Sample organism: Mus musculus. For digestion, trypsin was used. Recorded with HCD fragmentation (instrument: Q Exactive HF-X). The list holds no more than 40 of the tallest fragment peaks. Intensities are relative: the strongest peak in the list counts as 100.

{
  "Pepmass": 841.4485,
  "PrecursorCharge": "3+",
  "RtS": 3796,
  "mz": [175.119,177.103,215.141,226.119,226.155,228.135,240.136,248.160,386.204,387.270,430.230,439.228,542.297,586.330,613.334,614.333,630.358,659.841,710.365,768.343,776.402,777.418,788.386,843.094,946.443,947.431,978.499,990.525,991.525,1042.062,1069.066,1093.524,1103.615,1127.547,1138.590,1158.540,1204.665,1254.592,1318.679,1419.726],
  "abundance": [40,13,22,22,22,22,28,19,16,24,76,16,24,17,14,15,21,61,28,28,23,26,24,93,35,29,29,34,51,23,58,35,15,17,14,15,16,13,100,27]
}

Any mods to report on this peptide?
No, there is none to report.

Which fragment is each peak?
y1 +R = 175.12, y3 +LV = 387.27, y6 +AGD = 630.36, y7 +F = 777.42, y9 +SN = 978.50, y10 +D = 1093.52, y12 +PK = 1318.68, y12++ = 659.84, y13 +T = 1419.73, y13++ = 710.37, y20++ = 1069.07, b4 = 386.20, b6 +GV = 542.30, b7 +A = 613.33, b8 +Y = 776.40, b9++ +T = 439.23, b10 +L = 990.53, b11 +L = 1103.62, b12 +T = 1204.67, int TL = 215.14, int PK = 226.16, int GVA = 228.14

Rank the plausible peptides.
1) AGEKGVAYTLLTPKDSNFAGDLVR | 0.99

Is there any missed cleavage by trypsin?
2, C-terminal to K4 and K14.